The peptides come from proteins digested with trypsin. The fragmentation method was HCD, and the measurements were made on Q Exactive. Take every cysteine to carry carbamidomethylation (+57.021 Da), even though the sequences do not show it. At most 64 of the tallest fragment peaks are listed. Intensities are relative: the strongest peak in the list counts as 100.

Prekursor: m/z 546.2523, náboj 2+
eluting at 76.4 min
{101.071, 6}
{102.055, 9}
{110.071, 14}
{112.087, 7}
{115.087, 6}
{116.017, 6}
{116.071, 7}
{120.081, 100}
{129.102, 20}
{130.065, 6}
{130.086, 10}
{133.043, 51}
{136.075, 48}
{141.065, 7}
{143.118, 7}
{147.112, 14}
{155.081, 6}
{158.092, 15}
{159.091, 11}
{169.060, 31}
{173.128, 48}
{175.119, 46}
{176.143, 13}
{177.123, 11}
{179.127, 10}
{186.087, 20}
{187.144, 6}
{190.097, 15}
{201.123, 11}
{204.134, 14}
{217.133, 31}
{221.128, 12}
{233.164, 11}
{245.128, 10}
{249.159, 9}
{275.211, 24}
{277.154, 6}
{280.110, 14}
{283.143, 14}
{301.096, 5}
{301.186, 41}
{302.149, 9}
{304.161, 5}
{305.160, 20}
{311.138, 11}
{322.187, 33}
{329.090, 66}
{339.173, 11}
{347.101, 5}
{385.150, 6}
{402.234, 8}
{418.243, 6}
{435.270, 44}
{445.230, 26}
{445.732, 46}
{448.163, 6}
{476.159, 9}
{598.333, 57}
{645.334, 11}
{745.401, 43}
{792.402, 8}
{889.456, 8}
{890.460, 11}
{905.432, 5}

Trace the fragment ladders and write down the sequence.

The precursor at m/z 546.2523, charge 2+, has a neutral mass of 1090.490 Da.

With water plus a proton (19.018) as the starting point, the y ladder from the C-terminus reads:
y1 175.119: +156.101 = R
y2 322.187: +147.068 = F
y3 435.270: +113.083 = L/I
y4 598.333: +163.063 = Y
y5 745.401: +147.068 = F
y6 905.432: +160.031 = C(+57.02)
Last y ion to MH+: 186.07 = perhaps W, or A + D, or E + G (order unknown)

So far the sequence reads <186.07>CFYLFR, with masses in place of the unread parts. L stands for leucine or isoleucine, which have the same mass.

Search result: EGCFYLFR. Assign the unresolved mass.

- EG: calculated 186.064, observed 186.07
Whole peptide: calculated 1090.491 Da, measured 1090.490.

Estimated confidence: near certain
Explained peaks:
- imm F, 120.081
- b3-H2O, 329.090
- y4, 598.333
- imm C(cam), 133.043
- imm Y, 136.075
- y1, 175.119
- y3, 435.270
- y5, 745.401
- y2, 322.187
- b2-H2O, 169.060
- y2-NH3, 305.160
- y1-NH3, 158.092
- internal-FY-CO, 283.143
- internal-FY, 311.138
- internal-YL-CO, 249.159
- b4-H2O, 476.159
- a1, 102.055
- imm R-NH3, 112.087
- internal-YL, 277.154
- y3-NH3, 418.243
- y6, 905.432
- b3, 347.101